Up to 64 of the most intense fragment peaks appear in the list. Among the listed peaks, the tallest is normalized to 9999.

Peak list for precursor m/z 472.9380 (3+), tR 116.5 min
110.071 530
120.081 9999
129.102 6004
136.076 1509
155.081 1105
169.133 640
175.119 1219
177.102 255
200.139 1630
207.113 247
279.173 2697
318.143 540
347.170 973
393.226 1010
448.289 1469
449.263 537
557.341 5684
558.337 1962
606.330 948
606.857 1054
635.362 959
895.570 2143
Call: FGPGYPLKPAITR
Estimated probability: 0.99
Mods: none | Molecular formula: C68H105N17O16 | Calculated mass: 1415.7925 Da | Precursor error: -0.2 ppm | Matched intensity: 66% | Bond coverage: 5 of 12 | Source protein: Glycerol-3-phosphate dehydrogenase (glpD, Q88NY0) | Protein positions: 138-150 | Residues the ladder does not order: P3-Y5, P6-K8, P9-T12
Peak assignments: 120.081 F immonium; 136.076 Y immonium; 155.081 internal-GP; 175.119 y1; 177.102 a2; 279.173 y5++; 318.143 internal-PGY; 448.289 y8++; 557.341 y5; 606.857 y11++; 635.362 y12++; 895.570 y8

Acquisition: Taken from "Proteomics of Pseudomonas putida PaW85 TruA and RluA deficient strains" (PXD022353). The sample comes from Pseudomonas putida KT2440. Sample conditions: strain: PaW85 (KT2440 isogenic); material: whole cells; genotype: wild type; medium: M9 glucose + casamino acids; time: mid-log phase. The proteins were cleaved with trypsin. The instrument used was LTQ Orbitrap XL.